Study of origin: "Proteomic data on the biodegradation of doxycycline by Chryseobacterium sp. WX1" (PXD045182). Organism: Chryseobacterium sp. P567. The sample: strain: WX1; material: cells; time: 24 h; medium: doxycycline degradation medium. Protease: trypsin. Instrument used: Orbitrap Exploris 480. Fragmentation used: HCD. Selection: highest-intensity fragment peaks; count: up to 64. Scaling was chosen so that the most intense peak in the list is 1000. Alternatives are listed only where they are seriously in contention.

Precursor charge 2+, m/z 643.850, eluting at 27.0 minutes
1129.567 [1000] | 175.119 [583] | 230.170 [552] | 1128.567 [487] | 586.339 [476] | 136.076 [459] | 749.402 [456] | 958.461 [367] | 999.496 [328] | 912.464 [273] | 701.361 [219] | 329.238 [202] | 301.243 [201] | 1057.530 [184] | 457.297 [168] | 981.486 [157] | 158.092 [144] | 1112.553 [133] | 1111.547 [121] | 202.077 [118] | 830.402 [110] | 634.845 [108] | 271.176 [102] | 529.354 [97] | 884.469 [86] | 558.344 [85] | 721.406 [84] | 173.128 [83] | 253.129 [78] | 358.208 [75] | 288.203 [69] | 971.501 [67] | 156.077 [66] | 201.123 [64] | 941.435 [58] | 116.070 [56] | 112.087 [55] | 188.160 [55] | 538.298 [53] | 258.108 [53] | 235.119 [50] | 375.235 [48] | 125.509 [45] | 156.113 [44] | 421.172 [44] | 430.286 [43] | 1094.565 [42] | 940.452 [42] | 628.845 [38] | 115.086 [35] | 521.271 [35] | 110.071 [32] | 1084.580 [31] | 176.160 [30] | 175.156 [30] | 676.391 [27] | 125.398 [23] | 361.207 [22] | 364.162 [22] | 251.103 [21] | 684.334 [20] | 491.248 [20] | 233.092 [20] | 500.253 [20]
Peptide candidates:
  [+229.1629]-VQEYYSLR - 0.99
Mods: a TMT 6/10/11-plex tag on the N-terminus
Molecular formula: C56[13C]4H92N13[15N]O17
Theoretical neutral mass: 1285.6869 Da
Cleavages seen: 7 of 7
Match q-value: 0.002
Precursor neutral mass: 1285.685 Da
Order taken from the database: none
Interpreted peaks: immonium R-17 = 112.09; immonium Y = 136.08; y1-17 = 158.09; int SL-28 = 173.13; y1 = 175.12; int SL = 201.12; whole tag = 230.17; int YS-18 = 233.09; int YS = 251.10; int QE = 258.11; y2-17 = 271.18; y2 = 288.20; a1 = 301.24; b1 = 329.24; y3-17 = 358.21; y3 = 375.24; int QEY = 421.17; b2 = 457.30; y4-17 = 521.27; y4 = 538.30; a3 = 558.34; b3 = 586.34; parent-18(2+) = 634.85; y5-17 = 684.33; y5 = 701.36; a4 = 721.41; b4 = 749.40; y6 = 830.40; a5 = 884.47; b5 = 912.46; y7-18 = 940.45; y7-17 = 941.44; y7 = 958.46; a6 = 971.50; b6-18 = 981.49; b6 = 999.50; b7-18 = 1094.57